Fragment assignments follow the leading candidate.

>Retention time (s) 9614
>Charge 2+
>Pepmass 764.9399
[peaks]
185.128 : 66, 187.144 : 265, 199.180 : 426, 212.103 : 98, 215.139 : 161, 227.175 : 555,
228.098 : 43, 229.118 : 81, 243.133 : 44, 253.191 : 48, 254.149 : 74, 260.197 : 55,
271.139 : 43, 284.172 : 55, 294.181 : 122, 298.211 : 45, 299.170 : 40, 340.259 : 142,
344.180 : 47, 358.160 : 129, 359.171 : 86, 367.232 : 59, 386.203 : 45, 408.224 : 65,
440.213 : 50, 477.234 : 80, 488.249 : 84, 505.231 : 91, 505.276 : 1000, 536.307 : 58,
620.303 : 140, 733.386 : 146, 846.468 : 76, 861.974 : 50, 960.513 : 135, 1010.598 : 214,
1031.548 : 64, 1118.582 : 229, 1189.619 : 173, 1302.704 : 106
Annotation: internal LA (185.128); a2 (199.180); internal PN (212.103); b2 (227.175); internal LD (229.118); y2 (294.181); internal LLA (298.211); internal ANL (299.170); b3 (340.259); internal PNF (359.171); internal SANL (386.203); y3 (408.224); internal LDPN (440.213); y4-NH3 (488.249); y4 (505.276); y5 (620.303); y6 (733.386); y7 (846.468); y8 (960.513); y9 (1031.548); y10 (1118.582); y11 (1189.619); y12 (1302.704)
Peptide matches:
- LLLASANLLDPNFK	0.99
PTMs: none
Chemical formula: C71H117N17O20
Calculated mass: 1527.8661 Da
Mass error: -0.5 ppm
From protein: UPF0301 protein CT0663 (CT0663, Q8KEM4)
Species: Chlorobaculum tepidum
Neutral mass: 1527.865 Da
Order not fixed by the main ion series: F13-K14

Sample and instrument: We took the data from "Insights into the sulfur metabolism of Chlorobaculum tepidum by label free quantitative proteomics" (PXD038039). The material is from Chlorobaculum tepidum TLS. Sample conditions: material: whole cell lysate; time: 40 hours post incubation. Peptides were produced with trypsin as the protease. Peptides were fragmented with HCD.